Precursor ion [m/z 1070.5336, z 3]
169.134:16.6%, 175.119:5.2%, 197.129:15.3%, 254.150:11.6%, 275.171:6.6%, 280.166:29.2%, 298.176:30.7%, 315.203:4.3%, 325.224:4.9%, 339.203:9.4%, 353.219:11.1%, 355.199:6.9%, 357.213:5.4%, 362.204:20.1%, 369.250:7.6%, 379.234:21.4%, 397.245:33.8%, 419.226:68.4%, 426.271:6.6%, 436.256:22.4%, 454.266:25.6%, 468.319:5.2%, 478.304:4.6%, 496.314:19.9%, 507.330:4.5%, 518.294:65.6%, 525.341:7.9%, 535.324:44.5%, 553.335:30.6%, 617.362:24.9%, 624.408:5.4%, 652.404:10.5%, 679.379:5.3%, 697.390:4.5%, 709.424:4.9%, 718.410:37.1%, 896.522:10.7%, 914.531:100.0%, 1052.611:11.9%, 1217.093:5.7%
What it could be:
1. ALQDVLHSVQGEADDLDEARELTLSTIDR, tentative
Precursor neutral mass: 3208.579 Da
Peaks accounted for: 175.12 = y1, 1217.09 = y22^2+

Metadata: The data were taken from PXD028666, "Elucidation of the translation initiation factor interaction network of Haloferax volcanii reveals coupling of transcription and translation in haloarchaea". This one is from Haloferax volcanii. Sample conditions: material: cytoplasmic extract, nickel affinity eluate; extract: His6-tag co-affinity isolation, tryptic digest. enzyme=trypsin. Fragmentation: HCD; instrument: LTQ Orbitrap Velos.